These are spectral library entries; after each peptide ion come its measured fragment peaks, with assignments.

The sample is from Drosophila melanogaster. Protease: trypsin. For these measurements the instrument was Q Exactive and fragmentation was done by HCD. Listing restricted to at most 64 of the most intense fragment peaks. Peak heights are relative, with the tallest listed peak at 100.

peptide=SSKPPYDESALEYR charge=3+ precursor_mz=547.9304
x=101.0713; ab=8
x=102.0553; ab=56; ann=immonium E
x=110.0716; ab=31
x=115.0869; ab=6
x=120.0810; ab=18
x=126.0554; ab=7
x=129.0660; ab=15
x=129.1023; ab=100
x=130.0863; ab=8
x=131.0814; ab=15; ann=internal-SA-CO
x=136.0757; ab=56; ann=immonium Y
x=143.0816; ab=16; ann=b3-H2O++
x=143.1177; ab=11
x=147.0762; ab=33; ann=a2
x=147.1128; ab=13
x=157.1336; ab=14; ann=internal-AL-CO
x=158.0923; ab=15; ann=y1-NH3
x=159.0762; ab=8; ann=internal-SA
x=171.1126; ab=9
x=173.1287; ab=7
x=175.0712; ab=21; ann=b2
x=175.1190; ab=41; ann=y1
x=185.1280; ab=7; ann=internal-AL
x=197.0919; ab=18
x=215.1389; ab=30; ann=internal-LE-CO
x=216.1363; ab=11; ann=internal-SK
x=217.0816; ab=13; ann=internal-ES
x=233.1288; ab=12
x=235.1419; ab=13
x=243.1336; ab=28; ann=internal-LE
x=245.0766; ab=11; ann=internal-DE
x=290.6572; ab=8; ann=y4++
x=305.1531; ab=7
x=316.6731; ab=8
x=321.1555; ab=22; ann=y2-NH3
x=338.1816; ab=93; ann=y2
x=358.1761; ab=11; ann=internal-PPY
x=376.1489; ab=11; ann=internal-PYD
x=381.1433; ab=7
x=400.2188; ab=13; ann=b4
x=432.1880; ab=7
x=467.2244; ab=59; ann=y3
x=473.2028; ab=70; ann=internal-PPYD
x=580.3089; ab=84; ann=y4
x=601.2973; ab=18
x=602.2386; ab=19
x=603.2493; ab=7
x=646.3390; ab=7
x=651.3456; ab=60; ann=y5
x=660.3337; ab=7; ann=b6
x=661.3047; ab=9; ann=y11-H2O++
x=670.3121; ab=31; ann=y11++
x=671.3052; ab=9
x=688.3240; ab=7
x=730.3414; ab=7
x=738.3773; ab=66; ann=y6
x=775.3615; ab=17; ann=b7
x=849.4124; ab=11; ann=y7-H2O
x=850.4031; ab=6
x=867.4193; ab=23; ann=y7
x=904.3996; ab=8; ann=b8
x=973.4259; ab=8; ann=b9-H2O
x=982.4454; ab=21; ann=y8
x=1242.5671; ab=8; ann=y10
Est. probability: 0.99

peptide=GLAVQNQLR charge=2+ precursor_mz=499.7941
x=101.0714; ab=7; ann=immonium Q
x=102.0554; ab=7
x=110.0715; ab=21
x=111.0443; ab=6
x=115.0866; ab=5
x=120.0810; ab=29
x=125.0710; ab=10
x=129.1022; ab=24
x=130.0864; ab=16
x=136.0756; ab=29
x=142.1222; ab=9
x=143.0815; ab=70
x=143.1178; ab=100; ann=a2
x=147.1126; ab=22
x=155.0813; ab=7
x=158.0923; ab=5; ann=y1-NH3
x=161.0916; ab=13
x=171.1127; ab=67; ann=b2
x=173.0919; ab=10
x=173.1280; ab=11
x=175.1189; ab=44; ann=y1
x=180.0765; ab=17
x=183.0766; ab=7
x=183.1489; ab=5
x=185.0920; ab=6
x=185.1646; ab=6
x=187.1442; ab=18
x=189.0862; ab=6
x=190.0527; ab=5
x=197.1282; ab=15
x=198.0870; ab=17
x=201.1232; ab=6
x=203.1023; ab=5
x=204.1347; ab=7
x=215.1393; ab=13
x=226.1185; ab=5
x=228.1336; ab=5; ann=internal-VQ
x=230.1252; ab=11
x=242.1497; ab=48; ann=b3
x=248.1599; ab=4
x=253.1180; ab=48
x=285.1558; ab=12
x=288.2036; ab=6; ann=y2
x=303.1666; ab=7
x=310.1751; ab=6
x=312.1540; ab=5
x=320.6791; ab=6
x=335.1998; ab=6
x=340.1633; ab=4
x=354.2122; ab=5
x=357.6743; ab=5
x=372.2245; ab=48
x=485.3060; ab=5
x=513.2747; ab=5; ann=y4-NH3
x=530.3030; ab=33; ann=y4
x=572.3404; ab=6
x=640.3486; ab=6
x=641.3389; ab=18; ann=y5-NH3
x=658.3621; ab=72; ann=y5
x=669.3951; ab=26
x=757.4301; ab=35; ann=y6
x=784.4182; ab=8
x=828.4699; ab=47; ann=y7
x=885.4612; ab=6
Est. probability: 0.90

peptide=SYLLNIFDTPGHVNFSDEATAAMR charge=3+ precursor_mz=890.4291
x=101.0713; ab=9
x=110.0715; ab=36; ann=immonium H
x=120.0809; ab=64; ann=immonium F
x=129.1024; ab=15
x=136.0757; ab=43; ann=immonium Y
x=147.1126; ab=13
x=159.0915; ab=30
x=169.1333; ab=17
x=173.1284; ab=15
x=175.1191; ab=22; ann=y1
x=183.1481; ab=8
x=187.1074; ab=17
x=197.1279; ab=9
x=199.1084; ab=8; ann=internal-TP
x=199.1806; ab=10; ann=internal-LL-CO
x=200.1393; ab=21; ann=internal-LN-CO
x=201.1232; ab=15
x=211.1437; ab=8
x=215.1022; ab=11
x=223.1075; ab=79; ann=a2
x=227.1025; ab=11
x=227.1754; ab=10; ann=internal-LL
x=228.1338; ab=29; ann=internal-LN
x=229.1180; ab=7
x=244.1653; ab=14
x=251.1024; ab=100; ann=b2
x=263.1031; ab=8; ann=internal-FD
x=280.1649; ab=10
x=284.1609; ab=8
x=292.1400; ab=14; ann=internal-PGH
x=298.1750; ab=7
x=341.2182; ab=20; ann=internal-LLN
x=364.1867; ab=57; ann=b3
x=391.2068; ab=9; ann=internal-PGHV
x=433.2018; ab=9
x=448.2318; ab=8; ann=y4
x=461.2029; ab=9; ann=internal-FDTP
x=485.2452; ab=11
x=566.3680; ab=8
x=574.2890; ab=11; ann=b5-NH3
x=620.3208; ab=8; ann=y6
x=721.3513; ab=7
x=724.8355; ab=14; ann=y13++
x=749.3591; ab=22; ann=y7
x=801.8692; ab=59; ann=y15++
x=817.4310; ab=8
x=851.4387; ab=11
x=852.3941; ab=27; ann=y16++
x=864.3840; ab=8; ann=y8
x=910.4083; ab=8
x=927.4588; ab=19
x=951.4131; ab=20; ann=y9
x=974.4312; ab=7; ann=y18-H2O++
x=983.4395; ab=28; ann=y18++
x=1039.9816; ab=9; ann=y19++
x=1088.4868; ab=7; ann=y20-NH3++
x=1097.0038; ab=15; ann=y20++
x=1098.4902; ab=15; ann=y10
x=1154.5515; ab=9
x=1195.5154; ab=7
x=1212.5303; ab=48; ann=y11
x=1311.5979; ab=28; ann=y12
x=1505.6693; ab=8; ann=y14
x=1602.7384; ab=19; ann=y15
Est. probability: 0.99